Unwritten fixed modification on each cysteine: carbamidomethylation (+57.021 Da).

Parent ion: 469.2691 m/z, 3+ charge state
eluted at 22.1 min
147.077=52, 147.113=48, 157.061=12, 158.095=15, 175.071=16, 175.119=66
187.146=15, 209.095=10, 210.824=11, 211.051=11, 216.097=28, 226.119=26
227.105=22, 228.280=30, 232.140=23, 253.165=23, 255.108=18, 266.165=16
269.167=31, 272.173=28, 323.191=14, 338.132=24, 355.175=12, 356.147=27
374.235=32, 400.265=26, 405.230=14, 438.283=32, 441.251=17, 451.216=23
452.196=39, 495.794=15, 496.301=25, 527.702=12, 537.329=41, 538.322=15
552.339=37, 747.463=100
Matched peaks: a2 at 147.08, b2-18 at 157.06, y1-17 at 158.10, b2 at 175.07, y1 at 175.12, int. SQ at 216.10, y4(2+) at 269.17, y2 at 272.17, y6(2+) at 374.24, y3 at 400.27, y7(2+) at 438.28, y8(2+) at 495.79, y4 at 537.33, y9(2+) at 552.34, y6 at 747.46
Hits:
* SSQLDKPIHKPR | confident
Theoretical neutral mass: 1404.7837 Da
Intensity explained: 53%
Cleavages seen: 9 of 11
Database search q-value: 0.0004

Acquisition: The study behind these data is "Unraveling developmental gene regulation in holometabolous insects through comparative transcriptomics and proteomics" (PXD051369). organism=Bombyx mori. Recorded for this sample: material: whole animal; time: egg, freshly laid (white); stage: egg. enzyme=trypsin. Fragmentation: HCD; instrument: Orbitrap Exploris 480.